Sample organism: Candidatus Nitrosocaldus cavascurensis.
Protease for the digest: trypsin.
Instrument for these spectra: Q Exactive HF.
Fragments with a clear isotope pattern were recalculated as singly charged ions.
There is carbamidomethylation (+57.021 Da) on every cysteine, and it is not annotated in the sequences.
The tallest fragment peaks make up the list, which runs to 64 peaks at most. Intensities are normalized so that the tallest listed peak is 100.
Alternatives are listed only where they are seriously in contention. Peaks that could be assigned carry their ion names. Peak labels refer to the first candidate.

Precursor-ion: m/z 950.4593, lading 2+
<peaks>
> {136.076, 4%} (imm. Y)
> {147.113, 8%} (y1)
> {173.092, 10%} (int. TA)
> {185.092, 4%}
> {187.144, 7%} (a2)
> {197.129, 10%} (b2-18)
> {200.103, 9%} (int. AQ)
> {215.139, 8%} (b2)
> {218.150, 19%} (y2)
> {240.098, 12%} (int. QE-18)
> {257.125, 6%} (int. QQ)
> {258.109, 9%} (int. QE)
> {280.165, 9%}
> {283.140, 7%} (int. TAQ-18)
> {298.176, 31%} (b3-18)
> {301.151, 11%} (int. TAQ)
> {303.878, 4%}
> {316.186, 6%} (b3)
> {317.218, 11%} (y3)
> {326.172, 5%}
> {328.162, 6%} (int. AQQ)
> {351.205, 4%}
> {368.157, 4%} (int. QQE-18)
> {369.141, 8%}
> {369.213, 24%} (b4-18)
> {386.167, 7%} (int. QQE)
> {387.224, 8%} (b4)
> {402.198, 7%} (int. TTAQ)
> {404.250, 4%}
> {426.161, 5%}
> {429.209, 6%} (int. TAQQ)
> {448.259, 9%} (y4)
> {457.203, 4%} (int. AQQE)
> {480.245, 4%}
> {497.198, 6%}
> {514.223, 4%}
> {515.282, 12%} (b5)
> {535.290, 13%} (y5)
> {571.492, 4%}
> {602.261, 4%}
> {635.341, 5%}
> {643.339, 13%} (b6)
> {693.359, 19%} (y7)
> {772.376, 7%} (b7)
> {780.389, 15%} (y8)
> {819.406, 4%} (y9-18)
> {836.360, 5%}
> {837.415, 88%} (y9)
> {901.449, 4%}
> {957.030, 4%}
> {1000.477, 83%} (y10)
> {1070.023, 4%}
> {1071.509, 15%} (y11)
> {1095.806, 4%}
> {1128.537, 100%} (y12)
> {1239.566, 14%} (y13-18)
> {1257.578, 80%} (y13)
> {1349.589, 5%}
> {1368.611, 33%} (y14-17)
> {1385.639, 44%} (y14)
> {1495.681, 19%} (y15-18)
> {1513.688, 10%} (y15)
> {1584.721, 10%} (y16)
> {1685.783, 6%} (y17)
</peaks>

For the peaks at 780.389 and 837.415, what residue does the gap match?
The distance between the peaks is 57.026, which fits the residue mass of glycine (G), 57.021.

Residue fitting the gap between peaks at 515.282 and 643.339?
The gap equals 128.057 and corresponds to glutamine (Q), which has a residue mass of 128.059.

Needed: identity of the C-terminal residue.
K (lysine).

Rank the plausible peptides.
LTTAQQEGAYGSGTSMVAK
How sure: 99%
Other possibilities: none close

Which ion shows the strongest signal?
It is y12 at m/z 1128.537: the last 12 residues (GAYGSGTSMVAK), charge 1+.

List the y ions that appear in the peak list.
y1, y2, y3, y4, y5, y7, y8, y9, y10, y11, y12, y13, y14, y15, y16 and y17.

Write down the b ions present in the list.
b2, b3, b4, b5, b6 and b7.

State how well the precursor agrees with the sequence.
Calculated m/z: 950.4595; error: -0.2 ppm.